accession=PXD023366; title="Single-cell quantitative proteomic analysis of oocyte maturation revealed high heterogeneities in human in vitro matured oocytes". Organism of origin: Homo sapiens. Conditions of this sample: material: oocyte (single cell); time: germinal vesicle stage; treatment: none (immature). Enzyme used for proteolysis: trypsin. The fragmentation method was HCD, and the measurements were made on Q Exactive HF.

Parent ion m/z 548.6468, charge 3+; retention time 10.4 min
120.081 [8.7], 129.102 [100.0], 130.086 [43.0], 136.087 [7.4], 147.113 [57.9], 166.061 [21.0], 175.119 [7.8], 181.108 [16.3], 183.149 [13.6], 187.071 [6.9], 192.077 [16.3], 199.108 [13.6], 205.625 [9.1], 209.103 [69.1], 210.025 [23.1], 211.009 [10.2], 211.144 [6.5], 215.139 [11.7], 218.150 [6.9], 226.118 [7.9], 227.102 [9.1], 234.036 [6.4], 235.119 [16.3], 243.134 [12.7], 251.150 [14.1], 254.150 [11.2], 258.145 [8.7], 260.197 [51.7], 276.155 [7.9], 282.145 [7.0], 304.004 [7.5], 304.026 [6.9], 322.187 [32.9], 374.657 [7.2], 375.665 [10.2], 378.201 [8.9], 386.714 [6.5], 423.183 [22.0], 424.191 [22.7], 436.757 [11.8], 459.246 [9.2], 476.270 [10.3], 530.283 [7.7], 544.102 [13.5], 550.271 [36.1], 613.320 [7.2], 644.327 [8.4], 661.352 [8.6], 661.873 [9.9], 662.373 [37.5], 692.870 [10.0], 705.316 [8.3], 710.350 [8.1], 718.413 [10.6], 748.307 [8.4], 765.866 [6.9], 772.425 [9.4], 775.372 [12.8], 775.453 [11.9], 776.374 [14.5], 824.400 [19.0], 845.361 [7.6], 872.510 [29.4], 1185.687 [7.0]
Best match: AHLHANKPLSVTDLK
Conf.: 0.99
Mods: none | Monoisotopic mass: 1642.9155 Da | Mass error: +1.9 ppm | Intensity explained: 57% | Bonds covered: 11 of 14 | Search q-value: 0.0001 | Source protein: NACHT, LRR and PYD domains-containing protein 7 (NLRP7, Q8WX94) | Location: 555-569 | Species: Homo sapiens | Residues whose order the peaks leave open: A1-H2, S10-V11, T12-D13
Ions assigned: 129.102 y1-H2O, 130.086 y1-NH3, 147.113 y1, 181.108 a2, 183.149 int. PL-CO, 209.103 b2, 211.144 int. PL, 251.150 int. HL, 260.197 y2, 322.187 b3, 378.201 b7-NH3 2+, 386.714 b7 2+, 436.757 y8 2+, 459.246 b4, 476.270 y4, 530.283 b5, 613.320 int. PLSVTD, 644.327 b6, 661.873 y12 2+, 662.373 y6, 692.870 b13 2+, 718.413 y13 2+, 772.425 b7, 775.453 y7, 872.510 y8, 1185.687 y11